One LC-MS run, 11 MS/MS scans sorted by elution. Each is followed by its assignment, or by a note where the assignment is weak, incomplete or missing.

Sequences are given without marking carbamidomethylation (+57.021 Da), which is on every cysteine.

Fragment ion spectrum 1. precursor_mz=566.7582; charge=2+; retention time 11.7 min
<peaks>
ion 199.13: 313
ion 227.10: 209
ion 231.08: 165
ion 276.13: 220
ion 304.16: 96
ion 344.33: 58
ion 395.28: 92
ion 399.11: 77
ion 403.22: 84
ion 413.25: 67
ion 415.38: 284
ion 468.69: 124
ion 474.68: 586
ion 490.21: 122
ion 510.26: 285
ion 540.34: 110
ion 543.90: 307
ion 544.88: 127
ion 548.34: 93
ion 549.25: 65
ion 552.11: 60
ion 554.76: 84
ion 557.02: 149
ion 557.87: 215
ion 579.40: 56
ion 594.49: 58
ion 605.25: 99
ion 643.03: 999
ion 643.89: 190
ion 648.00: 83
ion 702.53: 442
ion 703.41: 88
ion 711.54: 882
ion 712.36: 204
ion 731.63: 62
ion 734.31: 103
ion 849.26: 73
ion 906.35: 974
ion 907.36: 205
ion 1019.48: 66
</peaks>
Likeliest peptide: LLGDEN[Deamidated]GEER
How sure: 0.99
Modified residues: deamidation on N6
Chemical formula: C45H73N13O21
Calculated mass: 1131.5044 Da
Bonds covered: 7 of 9
From protein: Pentacotripeptide-repeat region of PRORP domain-containing protein (Tb03.5L5.360, Q580V1)
Taxon: Trypanosoma brucei
Measured neutral mass: 1131.502 Da
Ions assigned: a_2 = 199.13 | b_2 = 227.10 | y_2 = 304.16 | b_4 = 399.11 | y_4 = 490.21 | b_5-18 or y_9^2+ = 510.26 | precursor-18^2+ = 557.87 | y_5 = 605.25 | y_6 = 734.31 | y_7 = 849.26 | y_8 = 906.35 | y_8 isotope = 907.36 | y_9 = 1019.48

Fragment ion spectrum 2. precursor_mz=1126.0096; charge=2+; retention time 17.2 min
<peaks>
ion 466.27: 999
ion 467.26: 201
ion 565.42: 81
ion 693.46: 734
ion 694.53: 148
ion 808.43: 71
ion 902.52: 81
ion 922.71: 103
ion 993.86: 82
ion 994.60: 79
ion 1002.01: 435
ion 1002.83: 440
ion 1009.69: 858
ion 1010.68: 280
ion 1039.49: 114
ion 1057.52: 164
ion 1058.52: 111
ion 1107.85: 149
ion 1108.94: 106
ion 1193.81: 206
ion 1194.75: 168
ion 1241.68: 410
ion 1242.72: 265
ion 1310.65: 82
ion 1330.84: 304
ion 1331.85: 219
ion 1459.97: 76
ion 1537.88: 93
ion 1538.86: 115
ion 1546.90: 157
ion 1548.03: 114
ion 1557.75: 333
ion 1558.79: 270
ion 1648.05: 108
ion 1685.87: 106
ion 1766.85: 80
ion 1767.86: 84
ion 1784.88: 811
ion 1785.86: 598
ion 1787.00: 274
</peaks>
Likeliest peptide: SCPEETSEHAISNDGAVPPPR picked at isotope +1
How sure: 0.99
Modified residues: only the fixed ones
Chemical formula: C92H144N28O36S
Calculated mass: 2249.0019 Da
Bonds covered: 12 of 20
From protein: Uncharacterized protein (Tb10.406.0510, Q389T7)
Taxon: Trypanosoma brucei
Measured neutral mass: 2250.005 Da (M+1 peak)
Ions assigned: y_4 = 466.27 | y_4 isotope = 467.26 | y_5 = 565.42 | y_7 = 693.46 | y_7 isotope = 694.53 | y_8 = 808.43 | b_8-18 = 902.52 | y_9 = 922.71 | y_19^2+ = 1002.01 | y_10 = 1009.69 | y_10 isotope = 1010.68 | b_9-18 = 1039.49 | b_9 = 1057.52 | b_9 isotope = 1058.52 | y_12 = 1193.81 | y_12 isotope = 1194.75 | b_11 = 1241.68 | b_11 isotope = 1242.72 | b_12-18 = 1310.65 | y_13 = 1330.84 | y_13 isotope = 1331.85 | y_14 = 1459.97 | y_15 = 1546.90 | y_15 isotope = 1548.03 | b_14 = 1557.75 | b_14 isotope = 1558.79 | y_16 = 1648.05 | b_16 = 1685.87 | b_17-18 = 1766.85 | b_17 = 1784.88 | b_17 isotope = 1785.86

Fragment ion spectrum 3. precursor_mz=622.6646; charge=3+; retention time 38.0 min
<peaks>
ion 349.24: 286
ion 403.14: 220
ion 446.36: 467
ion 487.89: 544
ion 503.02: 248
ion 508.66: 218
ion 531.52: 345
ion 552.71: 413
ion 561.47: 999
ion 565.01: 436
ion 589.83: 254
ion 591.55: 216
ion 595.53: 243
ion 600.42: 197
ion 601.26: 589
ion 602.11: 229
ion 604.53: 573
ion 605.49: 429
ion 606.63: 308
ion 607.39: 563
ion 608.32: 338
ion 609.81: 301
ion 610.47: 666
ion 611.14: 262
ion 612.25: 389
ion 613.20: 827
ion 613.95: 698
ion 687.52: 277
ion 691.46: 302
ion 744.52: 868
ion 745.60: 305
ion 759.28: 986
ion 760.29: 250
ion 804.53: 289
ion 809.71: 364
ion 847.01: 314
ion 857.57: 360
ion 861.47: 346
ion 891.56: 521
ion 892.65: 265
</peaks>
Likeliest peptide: RLFCNIGLM[Oxidation]GPQITTK picked at isotope +1
How sure: 0.99
Modified residues: oxidation on M9
Chemical formula: C81H137N23O23S2
Calculated mass: 1863.9699 Da
Bonds covered: 8 of 15
From protein: Uncharacterized protein (Tb11.01.2920, Q383G5)
Taxon: Trypanosoma brucei
Measured neutral mass: 1864.972 Da (M+1 peak)
Ions assigned: y_3 = 349.24 | b_6^2+ = 403.14 | y_8^2+ = 446.36 | b_8^2+ = 487.89 | y_9^2+ = 503.02 | y_10^2+ = 531.52 | b_9^2+ = 561.47 | b_10^2+ = 589.83 | y_6 = 687.52 | b_5 = 691.46 | y_7 = 744.52 | y_7 isotope = 745.60 | b_13^2+ = 759.28 | b_6 = 804.53 | b_14^2+ = 809.71 | b_7 = 861.47 | y_8 = 891.56 | y_8 isotope = 892.65

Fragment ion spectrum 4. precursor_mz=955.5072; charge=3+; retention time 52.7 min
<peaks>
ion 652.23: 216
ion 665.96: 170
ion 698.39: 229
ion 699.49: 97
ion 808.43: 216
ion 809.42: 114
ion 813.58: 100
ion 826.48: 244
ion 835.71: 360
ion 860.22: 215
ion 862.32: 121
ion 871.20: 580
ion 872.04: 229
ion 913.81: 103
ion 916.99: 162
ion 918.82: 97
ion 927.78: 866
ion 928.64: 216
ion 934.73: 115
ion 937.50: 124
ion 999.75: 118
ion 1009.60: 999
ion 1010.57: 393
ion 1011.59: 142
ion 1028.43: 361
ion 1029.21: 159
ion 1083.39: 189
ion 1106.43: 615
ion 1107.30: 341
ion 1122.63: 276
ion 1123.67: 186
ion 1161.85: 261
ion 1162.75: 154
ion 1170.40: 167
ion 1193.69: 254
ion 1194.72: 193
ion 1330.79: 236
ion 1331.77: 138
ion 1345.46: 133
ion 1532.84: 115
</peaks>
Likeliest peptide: DAVTHQGVGSPTGLLVHALPVDLAMAHR picked at isotope +2
How sure: 0.90
Modified residues: none
Chemical formula: C125H204N38O37S
Calculated mass: 2861.4970 Da
Bonds covered: 10 of 27
From protein: Aminotransferase class I/classII large domain-containing protein (Tb10.70.4120, Q38BR5)
Taxon: Trypanosoma brucei
Measured neutral mass: 2863.500 Da (M+2 peak)
Ions assigned: y_12^2+ = 665.96 | y_6 = 698.39 | y_6 isotope = 699.49 | b_8 = 808.43 | b_8 isotope = 809.42 | y_7 = 813.58 | b_17-18^2+ or y_24^3+ = 826.48 | b_17^2+ = 835.71 | b_18^2+ = 871.20 | b_19^2+ = 927.78 | y_19^2+ = 999.75 | y_9 = 1009.60 | y_9 isotope = 1010.57 | y_20^2+ = 1028.43 | b_22^2+ = 1083.39 | y_22^2+ = 1106.43 | y_10 = 1122.63 | y_10 isotope = 1123.67 | y_23^2+ = 1170.40 | y_11 = 1193.69 | y_11 isotope = 1194.72 | y_12 = 1330.79 | y_12 isotope = 1331.77 | b_16 = 1532.84

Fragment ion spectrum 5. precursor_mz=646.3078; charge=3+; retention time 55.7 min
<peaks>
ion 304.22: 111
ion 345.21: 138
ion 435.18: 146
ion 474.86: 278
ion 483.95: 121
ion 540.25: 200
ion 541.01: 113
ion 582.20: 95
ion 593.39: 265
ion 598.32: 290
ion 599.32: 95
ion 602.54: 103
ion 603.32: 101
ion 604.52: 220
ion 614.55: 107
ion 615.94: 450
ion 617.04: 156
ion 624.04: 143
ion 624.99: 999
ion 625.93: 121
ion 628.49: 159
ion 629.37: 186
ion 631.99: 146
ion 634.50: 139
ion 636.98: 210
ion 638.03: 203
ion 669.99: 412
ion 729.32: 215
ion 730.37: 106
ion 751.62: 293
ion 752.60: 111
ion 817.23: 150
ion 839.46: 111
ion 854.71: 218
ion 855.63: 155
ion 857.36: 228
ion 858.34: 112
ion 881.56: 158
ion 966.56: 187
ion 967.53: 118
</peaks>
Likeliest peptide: RYEPYGSLLQMYMER picked at isotope +1
How sure: 0.99
Modified residues: none
Chemical formula: C86H130N22O25S2
Calculated mass: 1934.9019 Da
Bonds covered: 7 of 14
From protein: Uncharacterized protein (Tb07.27E10.570, Q57ZG1)
Taxon: Trypanosoma brucei
Measured neutral mass: 1935.902 Da (M+1 peak)
Ions assigned: y_2 = 304.22 | y_3 = 435.18 | b_8-18^2+ = 474.86 | b_8^2+ = 483.95 | b_9^2+ = 540.25 | y_4 = 598.32 | y_4 isotope = 599.32 | b_10^2+ = 604.52 | y_10^2+ = 614.55 | b_11^2+ = 669.99 | y_5 = 729.32 | y_5 isotope = 730.37 | b_12^2+ = 751.62 | b_13^2+ = 817.23 | y_6 = 857.36 | y_6 isotope = 858.34 | b_14^2+ or y_14-18^2+ = 881.56 | b_8 = 966.56 | b_8 isotope = 967.53

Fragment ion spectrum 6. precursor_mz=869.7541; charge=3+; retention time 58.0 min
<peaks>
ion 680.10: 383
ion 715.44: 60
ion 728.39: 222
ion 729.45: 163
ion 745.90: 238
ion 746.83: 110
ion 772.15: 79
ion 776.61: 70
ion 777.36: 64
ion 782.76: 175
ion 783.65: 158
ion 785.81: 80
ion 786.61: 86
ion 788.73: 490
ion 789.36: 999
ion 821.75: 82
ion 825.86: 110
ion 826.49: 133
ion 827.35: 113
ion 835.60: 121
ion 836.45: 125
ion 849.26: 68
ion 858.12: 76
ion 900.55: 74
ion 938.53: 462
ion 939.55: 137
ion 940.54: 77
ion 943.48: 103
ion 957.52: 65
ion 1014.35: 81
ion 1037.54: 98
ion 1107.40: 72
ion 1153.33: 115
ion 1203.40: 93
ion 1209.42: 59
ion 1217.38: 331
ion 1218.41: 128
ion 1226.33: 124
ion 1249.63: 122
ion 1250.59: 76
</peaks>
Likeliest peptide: not identified
Measured neutral mass: 2606.240 Da

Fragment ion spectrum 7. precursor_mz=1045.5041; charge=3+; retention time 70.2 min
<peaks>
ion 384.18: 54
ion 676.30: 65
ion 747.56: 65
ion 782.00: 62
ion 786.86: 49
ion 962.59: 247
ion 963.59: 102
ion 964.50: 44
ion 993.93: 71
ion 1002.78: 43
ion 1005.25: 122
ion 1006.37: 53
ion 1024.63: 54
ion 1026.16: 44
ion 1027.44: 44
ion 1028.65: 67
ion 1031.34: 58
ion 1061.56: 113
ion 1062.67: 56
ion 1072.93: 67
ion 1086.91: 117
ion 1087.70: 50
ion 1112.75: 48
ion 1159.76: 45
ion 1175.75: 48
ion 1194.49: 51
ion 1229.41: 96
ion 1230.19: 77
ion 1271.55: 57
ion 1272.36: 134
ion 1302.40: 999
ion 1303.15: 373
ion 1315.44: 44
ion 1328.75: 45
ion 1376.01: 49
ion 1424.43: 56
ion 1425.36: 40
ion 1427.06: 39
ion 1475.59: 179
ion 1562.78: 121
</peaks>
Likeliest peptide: SPPLYM[Oxidation]YFRDEFPATQLVSQADVEDAK picked at isotope +1
How sure: 0.80
Other possibilities: SPPLYM[Oxidation]YFRDEFPATQ[Deamidated]LVSQADVEDAK [0.10]
From protein: Large ribosomal subunit protein uL3m (Tb03.5L5.850, Q580R4)
Taxon: Trypanosoma brucei
Measured neutral mass: 3133.490 Da (M+1 peak)
Ions assigned, taking the likeliest candidate: y_6 = 676.30 | y_7 = 747.56 | b_12^2+ = 782.00 | y_15^2+ = 786.86 | y_9 = 962.59 | y_9 isotope = 963.59 | y_10 = 1061.56 | y_10 isotope = 1062.67 | b_18^2+ = 1086.91 | b_21^2+ = 1229.41 | y_12 = 1302.40 | y_24^2+ = 1427.06 | y_25^2+ = 1475.59 | b_12 = 1562.78

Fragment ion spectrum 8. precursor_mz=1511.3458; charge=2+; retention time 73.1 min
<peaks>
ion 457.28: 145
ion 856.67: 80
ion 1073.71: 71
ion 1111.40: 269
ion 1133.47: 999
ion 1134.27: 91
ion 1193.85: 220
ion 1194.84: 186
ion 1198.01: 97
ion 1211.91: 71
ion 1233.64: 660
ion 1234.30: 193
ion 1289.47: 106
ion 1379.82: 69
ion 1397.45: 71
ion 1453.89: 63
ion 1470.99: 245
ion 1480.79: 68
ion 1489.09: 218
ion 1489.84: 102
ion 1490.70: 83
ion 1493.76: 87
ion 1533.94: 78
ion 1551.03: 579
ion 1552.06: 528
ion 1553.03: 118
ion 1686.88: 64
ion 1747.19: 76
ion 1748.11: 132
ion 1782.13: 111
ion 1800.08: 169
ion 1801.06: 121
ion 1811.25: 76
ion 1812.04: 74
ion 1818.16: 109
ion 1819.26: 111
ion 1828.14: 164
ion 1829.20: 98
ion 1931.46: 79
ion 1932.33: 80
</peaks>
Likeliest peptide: LNQAEAEGIFLAGRPFIPLQTVVVPQGR picked at isotope +1
How sure: 0.90
Modified residues: none
Chemical formula: C138H222N38O38
Calculated mass: 3019.6607 Da
Bonds covered: 7 of 27
From protein: 50S ribosomal protein L16, putative (Tb07.5F10.790, Q57UM6)
Taxon: Trypanosoma brucei
Measured neutral mass: 3020.677 Da (M+1 peak)
Ions assigned: y_4 = 457.28 | b_10 = 1073.71 | y_21^2+ = 1133.47 | y_11 = 1193.85 | y_11 isotope = 1194.84 | y_22^2+ = 1198.01 | y_23^2+ or b_23^2+ = 1233.64 | y_26^2+ = 1397.45 | b_14 = 1470.99 | y_14-17 = 1533.94 | y_14 = 1551.03 | y_14 isotope = 1552.06 | a_16 = 1686.88 | y_16-17 = 1747.19 | a_17 = 1800.08 | b_17-17 = 1811.25 | y_17-17 = 1818.16 | y_17-17 isotope = 1819.26 | b_17 = 1828.14 | b_17 isotope = 1829.20

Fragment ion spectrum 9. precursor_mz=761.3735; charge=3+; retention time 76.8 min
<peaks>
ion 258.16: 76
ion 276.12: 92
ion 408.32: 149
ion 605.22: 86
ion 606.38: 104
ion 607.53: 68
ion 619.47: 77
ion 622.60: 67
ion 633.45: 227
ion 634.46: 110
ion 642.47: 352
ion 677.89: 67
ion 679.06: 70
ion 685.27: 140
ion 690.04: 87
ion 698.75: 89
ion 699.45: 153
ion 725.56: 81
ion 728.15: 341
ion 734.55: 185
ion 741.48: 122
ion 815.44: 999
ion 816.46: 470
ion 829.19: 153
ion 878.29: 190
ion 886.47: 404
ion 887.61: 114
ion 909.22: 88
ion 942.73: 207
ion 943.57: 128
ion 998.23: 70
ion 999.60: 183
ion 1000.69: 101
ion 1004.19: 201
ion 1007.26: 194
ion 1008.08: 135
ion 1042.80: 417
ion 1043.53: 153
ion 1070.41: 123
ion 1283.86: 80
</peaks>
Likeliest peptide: TPAEEVIADYTALAPLVDDEK with a sodium ion in place of a proton (+21.982 Da); the site is not settled
How sure: 0.90
From protein: Uncharacterized protein (Tb06.4M18.330, Q584U8)
Taxon: Trypanosoma brucei
Measured neutral mass: 2281.099 Da
Ions assigned: y_2-18 = 258.16 | y_2 = 276.12 | y_7^2+ = 408.32 | y_5 = 605.22 | b_12-18^2+ = 633.45 | b_12^2+ = 642.47 | b_13-18^2+ = 690.04 | b_13^2+ = 698.75 | b_14-18^2+ = 725.56 | b_14^2+ = 734.55 | y_7 = 815.44 | y_7 isotope = 816.46 | y_16^2+ = 878.29 | y_8 = 886.47 | y_8 isotope = 887.61 | y_17^2+ = 942.73 | y_18-18^2+ = 998.23 | y_9 = 999.60 | y_9 isotope = 1000.69 | b_19^2+ = 1004.19 | y_18^2+ = 1007.26 | y_19^2+ = 1042.80 | y_10 = 1070.41 | b_12 = 1283.86

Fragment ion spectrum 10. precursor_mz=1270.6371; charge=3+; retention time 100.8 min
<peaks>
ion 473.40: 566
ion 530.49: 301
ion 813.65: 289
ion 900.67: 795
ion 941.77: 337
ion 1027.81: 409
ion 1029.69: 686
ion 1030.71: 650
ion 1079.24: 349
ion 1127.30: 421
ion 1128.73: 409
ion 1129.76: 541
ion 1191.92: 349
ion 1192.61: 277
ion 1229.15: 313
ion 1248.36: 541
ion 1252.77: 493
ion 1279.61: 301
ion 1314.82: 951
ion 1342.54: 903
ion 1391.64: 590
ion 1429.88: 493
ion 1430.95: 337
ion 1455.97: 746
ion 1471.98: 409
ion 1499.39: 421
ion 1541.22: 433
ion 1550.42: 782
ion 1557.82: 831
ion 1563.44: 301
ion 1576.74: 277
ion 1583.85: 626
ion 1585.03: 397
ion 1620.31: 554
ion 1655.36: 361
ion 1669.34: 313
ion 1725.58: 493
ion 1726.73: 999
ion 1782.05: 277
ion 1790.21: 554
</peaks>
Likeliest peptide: RIVPYVLSVDDLTSMMCTAVQN[Deamidated]GEVESGLAVLQGR picked at isotope +1
How sure: 0.90
Modified residues: deamidation on N22
Chemical formula: C162H270N44O55S3
Calculated mass: 3807.8845 Da
Bonds covered: 13 of 34
From protein: Uncharacterized protein (Tb08.30K1.710, Q57TT3)
Taxon: Trypanosoma brucei
Measured neutral mass: 3808.889 Da (M+1 peak)
Ions assigned: y_4 = 473.40 | y_8 = 813.65 | y_9 = 900.67 | b_9 = 1027.81 | y_10 = 1029.69 | y_11 = 1128.73 | b_22^2+ = 1248.36 | y_13 = 1314.82 | y_26^2+ = 1391.64 | y_14 = 1429.88 | y_14 isotope = 1430.95 | b_13 = 1471.98 | y_29^2+ = 1541.22 | y_15 = 1557.82 | b_29^2+ = 1583.85 | b_32^2+ = 1725.58

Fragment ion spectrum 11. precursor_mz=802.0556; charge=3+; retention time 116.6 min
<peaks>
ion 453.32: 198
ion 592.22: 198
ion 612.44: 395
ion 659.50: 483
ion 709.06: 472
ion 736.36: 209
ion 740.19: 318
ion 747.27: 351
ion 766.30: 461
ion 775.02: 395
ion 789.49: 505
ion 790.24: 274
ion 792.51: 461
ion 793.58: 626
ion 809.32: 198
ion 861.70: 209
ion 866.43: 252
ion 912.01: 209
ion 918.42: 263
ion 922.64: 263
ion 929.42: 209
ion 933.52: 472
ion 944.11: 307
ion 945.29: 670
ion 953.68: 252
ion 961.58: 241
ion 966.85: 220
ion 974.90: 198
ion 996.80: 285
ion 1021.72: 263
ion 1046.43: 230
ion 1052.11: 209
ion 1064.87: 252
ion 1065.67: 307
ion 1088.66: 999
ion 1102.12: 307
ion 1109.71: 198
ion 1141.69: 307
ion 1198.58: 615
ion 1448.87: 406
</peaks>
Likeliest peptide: ALVFGMSVEDGEFVINNVCFR picked at isotope +1
How sure: 0.60
Other possibilities: other [0.40]
Measured neutral mass: 2403.145 Da (M+1 peak)
Ions assigned: y_6 = 809.32 | b_17^2+ = 912.01 | y_7 = 922.64 | b_18^2+ = 961.58 | y_8 = 1021.72

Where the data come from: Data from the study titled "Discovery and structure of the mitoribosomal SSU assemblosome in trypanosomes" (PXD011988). Sample from Trypanosoma brucei brucei TREU927. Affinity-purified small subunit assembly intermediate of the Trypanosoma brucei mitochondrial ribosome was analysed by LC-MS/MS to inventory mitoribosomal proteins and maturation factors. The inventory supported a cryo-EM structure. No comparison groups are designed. Conditions of this sample: strain: TREU927; material: affinity-purified mitoribosomal small subunit assembly intermediate. Protease used: trypsin. For these measurements the instrument was LTQ Orbitrap Elite. Fragments were measured at unit resolution, so match them within 0.5 m/z.